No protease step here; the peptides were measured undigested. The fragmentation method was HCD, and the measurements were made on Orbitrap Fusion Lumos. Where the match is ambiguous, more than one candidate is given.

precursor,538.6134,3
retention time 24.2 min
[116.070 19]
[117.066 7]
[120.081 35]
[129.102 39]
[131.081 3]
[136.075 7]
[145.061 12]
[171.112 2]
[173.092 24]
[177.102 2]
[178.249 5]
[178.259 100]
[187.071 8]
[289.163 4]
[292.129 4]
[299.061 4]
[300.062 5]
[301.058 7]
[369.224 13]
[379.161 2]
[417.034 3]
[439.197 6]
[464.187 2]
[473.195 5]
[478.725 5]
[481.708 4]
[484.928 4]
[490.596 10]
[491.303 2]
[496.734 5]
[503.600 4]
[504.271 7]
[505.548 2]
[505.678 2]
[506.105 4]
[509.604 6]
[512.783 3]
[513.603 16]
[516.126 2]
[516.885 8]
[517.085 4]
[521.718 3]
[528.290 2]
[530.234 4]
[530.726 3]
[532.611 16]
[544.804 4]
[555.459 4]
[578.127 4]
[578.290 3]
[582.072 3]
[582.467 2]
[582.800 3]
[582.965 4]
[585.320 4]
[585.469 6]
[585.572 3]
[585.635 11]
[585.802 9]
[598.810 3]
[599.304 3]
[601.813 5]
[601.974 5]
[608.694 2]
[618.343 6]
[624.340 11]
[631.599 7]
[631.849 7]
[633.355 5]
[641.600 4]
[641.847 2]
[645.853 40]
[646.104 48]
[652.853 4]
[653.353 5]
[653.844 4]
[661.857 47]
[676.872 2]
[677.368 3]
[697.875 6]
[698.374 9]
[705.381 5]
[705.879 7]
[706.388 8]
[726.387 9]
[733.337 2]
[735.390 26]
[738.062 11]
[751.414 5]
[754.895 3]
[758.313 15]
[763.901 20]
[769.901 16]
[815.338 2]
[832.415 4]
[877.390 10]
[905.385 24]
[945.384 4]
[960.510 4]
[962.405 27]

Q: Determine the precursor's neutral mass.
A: 1612.818 Da, which is the difference m/z − 1.00728 multiplied by 3.

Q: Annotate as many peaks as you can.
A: 832.415: y8, 960.510: y9 +K, 544.804: y10 2+ +K, 618.343: y11 2+ +F, 661.857: y12 2+ +S, 735.390: y13 2+ +F, 490.596: y13 3+, 763.901: y14 2+ +G, 509.604: y14 3+, 145.061: b2 +SG, 292.129: b3 +F, 379.161: b4 +S, 512.783: b9 2+, 676.872: b12 2+ +KEA, 705.381: b13 2+ +G, 769.901: b14 2+ +E, 187.071: y2-H2O, 652.853: y12-H2O 2+, 726.387: y13-H2O 2+, 754.895: y14-H2O 2+, 504.271: b9-NH3 2+, 117.066: a2, 532.611: precursor-H2O 3+, 439.197: internal GFSF, 120.081: imm. F, 653.353: y12-H2O 2+ M+1, 705.879: b13 2+ M+1

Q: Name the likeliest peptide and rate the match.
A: SGFSFKKNKKEAGEG
Confidence in the match: 0.99